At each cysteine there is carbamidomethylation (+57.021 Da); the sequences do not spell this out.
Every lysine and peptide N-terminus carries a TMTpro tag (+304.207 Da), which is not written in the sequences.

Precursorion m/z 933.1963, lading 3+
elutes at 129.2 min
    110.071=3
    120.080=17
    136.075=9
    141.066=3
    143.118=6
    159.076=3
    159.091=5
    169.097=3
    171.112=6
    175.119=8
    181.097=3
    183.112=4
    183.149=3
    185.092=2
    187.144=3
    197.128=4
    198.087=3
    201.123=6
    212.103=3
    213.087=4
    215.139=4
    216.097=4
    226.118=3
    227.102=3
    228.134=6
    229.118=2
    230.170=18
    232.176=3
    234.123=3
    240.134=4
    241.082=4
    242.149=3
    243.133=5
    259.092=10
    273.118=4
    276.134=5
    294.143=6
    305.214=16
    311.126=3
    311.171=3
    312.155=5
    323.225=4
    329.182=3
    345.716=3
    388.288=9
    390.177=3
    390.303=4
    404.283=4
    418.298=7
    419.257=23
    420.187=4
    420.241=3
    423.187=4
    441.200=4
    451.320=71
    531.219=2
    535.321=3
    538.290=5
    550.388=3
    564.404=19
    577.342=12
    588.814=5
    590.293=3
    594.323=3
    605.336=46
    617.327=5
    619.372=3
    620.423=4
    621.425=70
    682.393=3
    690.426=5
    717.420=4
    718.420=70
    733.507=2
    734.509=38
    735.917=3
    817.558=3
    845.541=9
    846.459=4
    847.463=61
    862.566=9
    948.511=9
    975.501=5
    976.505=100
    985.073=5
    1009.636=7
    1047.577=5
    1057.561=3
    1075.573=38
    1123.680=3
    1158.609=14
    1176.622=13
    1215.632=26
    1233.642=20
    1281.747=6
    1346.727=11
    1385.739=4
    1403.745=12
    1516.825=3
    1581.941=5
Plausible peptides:
#1 NWIEEVTGLGIGTNFQLGLK: 99%
Formula: C116[13C]14H207N27[15N]4O36 | Theoretical neutral mass: 2796.5671 Da | Matched intensity: 80% | Cleavages seen: 18 of 19 | Observed mass: 2796.567 Da
What each peak is: F immonium at 120.080, internal TG-H2O at 141.066, internal GL-CO at 143.118, internal TG at 159.076, W immonium at 159.091, internal GL at 171.112, internal VT-H2O at 183.112, internal TN-H2O at 198.087, internal VT at 201.123, internal IE-CO at 215.139, internal TN at 216.097, internal GLG at 228.134, internal EV at 229.118, internal EE-H2O at 241.082, internal QL at 242.149, internal IE at 243.133, internal EE at 259.092, internal GTN at 273.118, internal FQ at 276.134, whole tag at 305.214, internal TGLG at 329.182, internal NFQ at 390.177, b1 at 419.257, internal GTNF at 420.187, y1 at 451.320, y2 at 564.404, a2 at 577.342, b2 at 605.336, y3 at 621.425, a3 at 690.426, y11-H2O++ at 717.420, b3 at 718.420, y4 at 734.509, y5-NH3 at 845.541, b4 at 847.463, y5 at 862.566, a5 at 948.511, b5 at 976.505, y6 at 1009.636, a6 at 1047.577, b6-H2O at 1057.561, b6 at 1075.573, y7 at 1123.680, b7-H2O at 1158.609, b7 at 1176.622, b8-H2O at 1215.632, b8 at 1233.642, y9 at 1281.747, b9 at 1346.727, b10-H2O at 1385.739, b10 at 1403.745, b11 at 1516.825

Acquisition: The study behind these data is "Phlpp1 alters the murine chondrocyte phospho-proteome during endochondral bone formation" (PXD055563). The sample derives from Mus musculus. The sample: material: chondrocytes; extract: total protein (unenriched); fraction: 07. The digest was prepared with trypsin. Run on Orbitrap Fusion Lumos.